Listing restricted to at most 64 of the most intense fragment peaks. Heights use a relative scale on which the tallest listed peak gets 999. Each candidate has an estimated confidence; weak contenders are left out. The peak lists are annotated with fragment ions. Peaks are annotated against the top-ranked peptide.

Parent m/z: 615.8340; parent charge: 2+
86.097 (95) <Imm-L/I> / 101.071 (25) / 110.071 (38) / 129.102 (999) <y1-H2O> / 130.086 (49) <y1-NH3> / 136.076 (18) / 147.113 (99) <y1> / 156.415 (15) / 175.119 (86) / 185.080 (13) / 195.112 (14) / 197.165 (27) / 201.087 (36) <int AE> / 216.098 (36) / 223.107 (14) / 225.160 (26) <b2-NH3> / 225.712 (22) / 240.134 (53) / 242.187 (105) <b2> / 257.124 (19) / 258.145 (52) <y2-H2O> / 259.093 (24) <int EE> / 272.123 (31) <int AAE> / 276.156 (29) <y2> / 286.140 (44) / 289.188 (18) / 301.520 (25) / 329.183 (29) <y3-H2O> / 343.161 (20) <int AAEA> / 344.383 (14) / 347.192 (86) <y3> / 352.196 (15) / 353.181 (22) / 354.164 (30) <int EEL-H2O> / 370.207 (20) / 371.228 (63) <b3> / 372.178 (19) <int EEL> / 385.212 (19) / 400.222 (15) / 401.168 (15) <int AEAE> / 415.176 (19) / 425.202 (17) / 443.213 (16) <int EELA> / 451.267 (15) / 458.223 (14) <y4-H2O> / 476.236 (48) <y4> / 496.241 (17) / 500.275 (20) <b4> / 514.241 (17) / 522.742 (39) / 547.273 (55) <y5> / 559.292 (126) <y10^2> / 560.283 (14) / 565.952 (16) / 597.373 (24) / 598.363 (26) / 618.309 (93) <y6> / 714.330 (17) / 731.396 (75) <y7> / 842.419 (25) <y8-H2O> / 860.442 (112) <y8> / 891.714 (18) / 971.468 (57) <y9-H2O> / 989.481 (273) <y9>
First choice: LKEELAAEAEK (0.99)
Error: +2.5 ppm | Explained intensity: 77% | Bonds covered: 10 of 10 | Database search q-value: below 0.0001 | Organism: Streptomyces peucetius | Order not shown by the fragments: none

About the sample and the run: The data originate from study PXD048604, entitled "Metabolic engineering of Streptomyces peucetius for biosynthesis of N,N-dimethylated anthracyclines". Organism(s): Streptomyces peucetius subsp. caesius. Protein cleavage by trypsin. The spectra come from Q Exactive HF, and fragmentation was by HCD.